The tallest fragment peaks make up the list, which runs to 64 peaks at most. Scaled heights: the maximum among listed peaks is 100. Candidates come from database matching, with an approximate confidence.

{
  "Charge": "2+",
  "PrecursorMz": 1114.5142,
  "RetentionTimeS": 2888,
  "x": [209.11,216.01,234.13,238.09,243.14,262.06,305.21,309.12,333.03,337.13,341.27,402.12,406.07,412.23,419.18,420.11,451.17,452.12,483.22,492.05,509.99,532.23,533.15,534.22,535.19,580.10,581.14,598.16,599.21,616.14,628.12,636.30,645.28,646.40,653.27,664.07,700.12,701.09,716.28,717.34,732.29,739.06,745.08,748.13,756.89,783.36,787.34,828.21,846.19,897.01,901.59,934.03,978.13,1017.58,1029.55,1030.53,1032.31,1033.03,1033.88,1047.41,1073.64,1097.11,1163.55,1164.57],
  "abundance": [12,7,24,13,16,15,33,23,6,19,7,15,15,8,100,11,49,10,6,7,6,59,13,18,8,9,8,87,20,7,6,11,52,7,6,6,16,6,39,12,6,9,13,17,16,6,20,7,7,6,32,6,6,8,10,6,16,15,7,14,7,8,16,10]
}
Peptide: EPGANM[Oxidation]FTNSMMNAALINASK, secure
Mods: oxidation on M6; Formula: C92H150N26O32S3; Precursor error: +3.0 ppm; Matched intensity: 64%; Cleavages seen: 11 of 20; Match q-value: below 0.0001; Protein match: NADPH-dependent reductase BacG (bacG, P39644); Location: 146-166; Precursor neutral mass: 2227.014 Da
What each peak is:
mz,ion
209.11,b2-H2O
216.01,y2-H2O
234.13,y2
305.21,y3
337.13,b4-H2O
402.12,y4-NH3
419.18,y4
420.11,y4 isotope
451.17,b5-H2O
532.23,y5
533.15,y5 isotope
598.16,b6-H2O
616.14,b6
645.28,y6
646.40,y6 isotope
716.28,y7
717.34,y7 isotope
745.08,b7-H2O
787.34,y8
846.19,b8-H2O
901.59,y9
1032.31,y10
1047.41,b10-H2O
1163.55,y11
1164.57,y11 isotope

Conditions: Sample source (organism): Bacillus subtilis subsp. subtilis NCIB 3610 = ATCC 6051 = DSM 10. Experimental condition: strain: NCIB 3610; material: pellicle biofilm cells; time: 32 h. The digesting enzyme was trypsin. The method of fragmentation was HCD. MS2 resolution: low (0.5 m/z tolerance).